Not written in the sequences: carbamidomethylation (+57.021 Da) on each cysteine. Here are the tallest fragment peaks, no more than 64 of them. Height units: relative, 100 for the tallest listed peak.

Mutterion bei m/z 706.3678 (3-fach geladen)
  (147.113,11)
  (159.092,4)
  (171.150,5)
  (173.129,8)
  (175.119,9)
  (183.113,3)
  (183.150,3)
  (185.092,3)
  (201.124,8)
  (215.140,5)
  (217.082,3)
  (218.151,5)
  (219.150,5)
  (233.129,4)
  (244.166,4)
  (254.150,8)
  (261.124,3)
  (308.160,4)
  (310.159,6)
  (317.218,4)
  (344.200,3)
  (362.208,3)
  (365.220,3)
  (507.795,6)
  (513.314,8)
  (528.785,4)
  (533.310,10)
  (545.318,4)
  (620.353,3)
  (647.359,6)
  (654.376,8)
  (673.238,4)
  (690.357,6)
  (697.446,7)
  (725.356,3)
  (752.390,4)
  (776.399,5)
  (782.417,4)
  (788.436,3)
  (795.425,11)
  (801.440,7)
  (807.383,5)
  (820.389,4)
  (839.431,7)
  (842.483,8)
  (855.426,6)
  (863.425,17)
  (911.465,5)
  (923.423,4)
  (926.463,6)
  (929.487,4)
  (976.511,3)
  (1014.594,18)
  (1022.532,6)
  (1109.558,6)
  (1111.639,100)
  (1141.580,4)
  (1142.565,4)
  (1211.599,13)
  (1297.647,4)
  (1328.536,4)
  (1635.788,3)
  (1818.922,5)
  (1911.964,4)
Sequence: GIQALHPGYGFLSENPAFAK
P(correct): 99%
Molecular formula: C99H145N25O27; Monoisotopic mass: 2116.0742 Da; Precursor mass error: +3.5 ppm; Intensity explained: 18%; Bond coverage: 10 of 19; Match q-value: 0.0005; Precursor neutral mass: 2116.082 Da; Specificity: one end was not made by the enzyme; Residues the ladder does not order: G1-Q3, A4-H6, P7-F11, P16-A17
Fragment assignments: {"147.113": "y(1)", "218.151": "y(2)", "365.220": "y(3)", "183.113": "y(3)^2", "533.310": "y(5)", "647.359": "y(6)", "776.399": "y(7)", "863.425": "y(8)", "976.511": "y(9)", "1818.922": "y(17)", "620.353": "b(6)", "1141.580": "b(11)", "201.124": "y(2)-17"}

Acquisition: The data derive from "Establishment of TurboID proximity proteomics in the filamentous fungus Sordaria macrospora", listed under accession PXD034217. Source species: Sordaria macrospora. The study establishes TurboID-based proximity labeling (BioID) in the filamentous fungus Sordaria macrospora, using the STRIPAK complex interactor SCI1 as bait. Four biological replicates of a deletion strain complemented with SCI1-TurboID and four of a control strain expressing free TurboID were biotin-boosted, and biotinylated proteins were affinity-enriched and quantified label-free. Recorded for this sample: material: mycelium; medium: Sordaria Westergaard's medium with 50 nM biotin and 40 mg/L arginine; time: 4 days growth; treatment: biotin boost 10 µM, 30 min; extract: biotin affinity purification (Strep-Tactin). Protease used: trypsin. These spectra were measured on Q Exactive HF. Fragment peaks have been charge-reduced to 1+ wherever their charge could be determined.